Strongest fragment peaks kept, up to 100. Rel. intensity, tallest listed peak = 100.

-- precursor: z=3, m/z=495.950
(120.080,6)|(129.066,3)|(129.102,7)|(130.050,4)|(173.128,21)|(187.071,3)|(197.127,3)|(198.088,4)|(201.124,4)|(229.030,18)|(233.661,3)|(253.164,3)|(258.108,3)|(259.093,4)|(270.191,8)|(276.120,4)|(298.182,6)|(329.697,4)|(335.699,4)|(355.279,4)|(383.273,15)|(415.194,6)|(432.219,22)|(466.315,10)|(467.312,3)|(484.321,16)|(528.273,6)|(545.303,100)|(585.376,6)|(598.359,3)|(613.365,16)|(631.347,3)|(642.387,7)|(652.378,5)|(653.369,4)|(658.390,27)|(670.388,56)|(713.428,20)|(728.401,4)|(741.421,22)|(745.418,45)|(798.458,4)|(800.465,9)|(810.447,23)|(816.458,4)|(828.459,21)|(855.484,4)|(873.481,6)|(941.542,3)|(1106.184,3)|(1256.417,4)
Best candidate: RIITEGASILRQE, probability 0.99
Calculated mass: 1484.8311 Da; Backbone bonds with an ion: 10 of 12; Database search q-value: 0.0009; Specificity: one end was not made by the enzyme
Fragment annotation:
internal-GA 129.066
y1-H2O 130.050
internal-SI-CO 173.128
internal-EG 187.071
internal-SI 201.124
b4-H2O^2 233.661
b2-NH3 253.164
y2-H2O 258.108
y2-NH3 259.093
b2 270.191
y2 276.120
b5-H2O^2 298.182
y5^2 329.697
b6^2 335.699
a3 355.279
b3 383.273
y3-NH3 415.194
y3 432.219
b4-H2O 466.315
b4 484.321
y4-NH3 528.273
y4 545.303
b5 613.365
b6-H2O 652.378
b6-NH3 653.369
y5 658.390
b6 670.388
a7 713.428
y6-NH3 728.401
b7 741.421
y6 745.418
y7-H2O 798.458
a8 800.465
b8-H2O 810.447
y7 816.458
b8 828.459
y8-H2O 855.484
y8 873.481
b9 941.542

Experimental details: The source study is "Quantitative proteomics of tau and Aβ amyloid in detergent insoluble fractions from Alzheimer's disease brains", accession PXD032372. Species of origin: Homo sapiens. The protease here was Lys-N. Data were collected with HCD fragmentation on Orbitrap Eclipse.